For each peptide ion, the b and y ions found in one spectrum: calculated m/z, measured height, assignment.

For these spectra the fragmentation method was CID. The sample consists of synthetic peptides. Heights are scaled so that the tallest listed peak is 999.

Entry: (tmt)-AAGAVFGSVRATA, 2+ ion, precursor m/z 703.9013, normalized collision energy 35
301.207 , 380 b1+
302.674 , 60 y6++
372.244 , 450 b2+
418.241 , 40 y4+
429.266 , 20 b3+
454.253 , 40 y9++
489.772 , 30 y10++
500.303 , 410 b4+
517.309 , 60 y5+
518.283 , 50 y11++
553.801 , 50 y12++
573.335 , 999 b10++
599.371 , 769 b5+
604.341 , 70 y6+
608.854 , 210 b11++
659.377 , 839 b12++
661.363 , 310 y7+
746.440 , 300 b6+
803.461 , 150 b7+
808.431 , 480 y8+
890.493 , 190 b8+
907.500 , 150 y9+
978.537 , 60 y10+
989.562 , 120 b9+
1035.558 , 420 y11+
1106.595 , 460 y12+

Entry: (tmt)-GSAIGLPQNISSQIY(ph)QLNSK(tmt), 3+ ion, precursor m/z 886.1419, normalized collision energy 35
374.224 , 20 b2+
376.276 , 173 y1+
445.261 , 71 b3+
463.308 , 184 y2+
531.265 , 20 y6++
558.345 , 143 b4+
577.351 , 530 y3+
587.807 , 61 y7++
615.366 , 82 b5+
651.836 , 61 y8++
690.435 , 163 y4+
695.352 , 112 y9++
728.450 , 999 b6+
738.868 , 204 y10++
795.411 , 61 y11++
818.493 , 204 y5+
825.503 , 41 b7+
852.432 , 51 y12++
953.562 , 112 b8+
964.988 , 673 y14++
1021.530 , 31 y15++
1050.040 , 92 y16++
1061.523 , 469 y6+
1067.605 , 92 b9+
1106.582 , 10 y17++
1142.101 , 133 y18++
1174.607 , 122 y7+
1180.689 , 347 b10+
1267.721 , 143 b11+
1302.666 , 10 y8+
1354.753 , 82 b12+
1389.698 , 41 y9+
1476.730 , 92 y10+
1482.811 , 61 b13+
1595.895 , 31 b14+

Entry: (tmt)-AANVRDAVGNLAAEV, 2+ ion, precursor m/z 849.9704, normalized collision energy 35
301.207 , 20 b1+
372.244 , 30 b2+
464.264 , 10 b7++
486.287 , 50 b3+
513.798 , 40 b8++
542.309 , 20 b9++
557.796 , 20 y11++
585.356 , 80 b4+
599.331 , 200 b10++
655.873 , 490 b11++
691.391 , 999 b12++
699.870 , 30 y14++
726.910 , 939 b13++
741.457 , 30 b5+
791.431 , 739 b14++
856.484 , 250 b6+
927.521 , 40 b7+
1026.589 , 110 b8+
1083.611 , 30 b9+
1114.585 , 30 y11+
1197.654 , 70 b10+
1213.654 , 30 y12+
1310.738 , 60 b11+
1327.696 , 40 y13+
1381.775 , 60 b12+
1398.734 , 60 y14+
1452.812 , 40 b13+

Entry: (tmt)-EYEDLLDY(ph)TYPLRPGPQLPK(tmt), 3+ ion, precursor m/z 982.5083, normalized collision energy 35
357.739 , 10 y4++
359.213 , 110 b1+
376.276 , 230 y1+
434.776 , 10 y6++
473.328 , 509 y2+
483.303 , 30 y7++
522.276 , 80 b2+
561.353 , 230 y8++
586.413 , 90 y3+
617.895 , 50 y9++
651.319 , 170 b3+
666.422 , 529 y10++
714.471 , 50 y4+
747.953 , 190 y11++
766.346 , 729 b4+
798.477 , 110 y12++
811.524 , 210 y5+
868.545 , 120 y6+
879.430 , 450 b5+
919.992 , 999 y13++
965.598 , 619 y7+
990.963 , 80 b13++
992.514 , 130 b6+
1034.047 , 130 y15++
1039.490 , 60 b14++
1068.000 , 150 b15++
1090.590 , 699 y16++
1107.541 , 639 b7+
1116.527 , 70 b16++
1121.699 , 50 y8+
1148.103 , 160 y17++
1180.556 , 170 b17++
1212.624 , 40 y18++
1234.783 , 40 y9+
1237.098 , 260 b18++
1285.625 , 50 b19++
1294.156 , 180 y19++
1331.836 , 130 y10+
1350.570 , 80 b8+
1451.618 , 50 b9+
1595.947 , 30 y12+
1614.681 , 70 b10+
1824.818 , 40 b12+
1838.977 , 20 y13+
1980.919 , 10 b13+

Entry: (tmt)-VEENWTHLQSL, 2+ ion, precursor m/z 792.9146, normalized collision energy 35
329.239 , 40 b1+
347.193 , 20 y3+
442.735 , 10 y7++
458.281 , 20 b2+
460.277 , 10 y4+
563.280 , 430 b7++
587.324 , 40 b3+
597.336 , 90 y5+
619.822 , 250 b8++
628.799 , 140 y10++
683.851 , 999 b9++
698.383 , 40 y6+
701.367 , 50 b4+
727.367 , 210 b10++
884.462 , 10 y7+
887.446 , 100 b5+
988.494 , 260 b6+
998.505 , 10 y8+
1125.553 , 140 b7+
1127.548 , 10 y9+
1238.637 , 120 b8+

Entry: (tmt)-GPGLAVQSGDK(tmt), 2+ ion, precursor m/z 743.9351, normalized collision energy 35
287.192 , 130 b1+
376.276 , 969 y1+
384.244 , 10 b2+
441.266 , 140 b3+
491.303 , 50 y2+
548.324 , 160 y3+
554.350 , 360 b4+
600.843 , 140 y10++
625.387 , 480 b5+
635.356 , 420 y4+
724.456 , 350 b6+
763.415 , 200 y5+
852.514 , 270 b7+
862.483 , 360 y6+
933.520 , 390 y7+
939.546 , 100 b8+
996.568 , 40 b9+
1046.604 , 70 y8+
1103.626 , 40 y9+
1111.594 , 999 b10+
1200.679 , 220 y10+

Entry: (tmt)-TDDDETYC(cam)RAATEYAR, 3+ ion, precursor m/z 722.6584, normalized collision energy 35
331.218 , 20 b1+
409.219 , 160 y3+
446.245 , 130 b2+
469.246 , 20 y8++
538.262 , 30 y4+
549.261 , 20 y9++
561.272 , 230 b3+
630.793 , 30 y10++
639.310 , 80 y5+
676.299 , 519 b4+
681.317 , 500 y11++
693.296 , 90 b9++
710.347 , 110 y6+
728.814 , 20 b10++
745.838 , 999 y12++
764.333 , 60 b11++
781.384 , 160 y7+
803.352 , 420 y13++
805.341 , 200 b5+
814.857 , 40 b12++
860.865 , 310 y14++
879.378 , 290 b13++
906.389 , 80 b6+
918.379 , 60 y15++
960.910 , 230 b14++
996.428 , 190 b15++
1069.452 , 60 b7+
1229.483 , 10 b8+

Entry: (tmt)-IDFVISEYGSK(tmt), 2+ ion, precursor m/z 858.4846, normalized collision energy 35
343.254 , 210 b1+
376.276 , 140 y1+
458.281 , 999 b2+
463.308 , 120 y2+
520.329 , 280 y3+
605.350 , 559 b3+
683.393 , 659 y4+
704.418 , 829 b4+
812.435 , 250 y5+
817.502 , 589 b5+
899.467 , 929 y6+
904.534 , 130 b6+
1012.551 , 699 y7+
1033.577 , 270 b7+
1111.620 , 350 y8+
1196.640 , 170 b8+
1253.661 , 50 b9+
1258.688 , 729 y9+
1340.694 , 50 b10+
1373.715 , 330 y10+